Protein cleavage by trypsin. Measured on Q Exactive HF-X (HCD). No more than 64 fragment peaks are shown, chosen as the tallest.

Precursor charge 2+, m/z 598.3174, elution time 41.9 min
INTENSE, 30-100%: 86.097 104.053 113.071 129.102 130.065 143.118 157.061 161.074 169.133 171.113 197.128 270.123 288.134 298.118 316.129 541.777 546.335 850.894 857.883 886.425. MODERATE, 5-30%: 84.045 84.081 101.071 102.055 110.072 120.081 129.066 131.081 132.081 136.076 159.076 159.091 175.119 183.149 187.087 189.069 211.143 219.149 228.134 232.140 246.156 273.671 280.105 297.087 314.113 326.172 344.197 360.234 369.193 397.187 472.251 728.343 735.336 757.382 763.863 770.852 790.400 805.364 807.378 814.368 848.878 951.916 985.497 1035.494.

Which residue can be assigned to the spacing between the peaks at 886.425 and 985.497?
That is a gap of 99.072, so it matches valine (V) (residue mass 99.068).

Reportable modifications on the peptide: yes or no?
Modifications to report: none.

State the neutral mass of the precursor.
Neutral mass = 2 × (m/z − 1.00728) = 1194.620 Da.

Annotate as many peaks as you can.
mz,ion
175.12,y1 +R
246.16,y2 +A
472.25,y4 +PE
757.38,y7 +GEV
886.43,y8 +E
985.50,y9 +V
541.78,y10^2 +P
211.14,b2 +IP
183.15,a2
84.05,Imm-E-18
86.10,Imm-L/I
102.06,Imm-E

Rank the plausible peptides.
IPVEGEVPEAR (confidence 99%)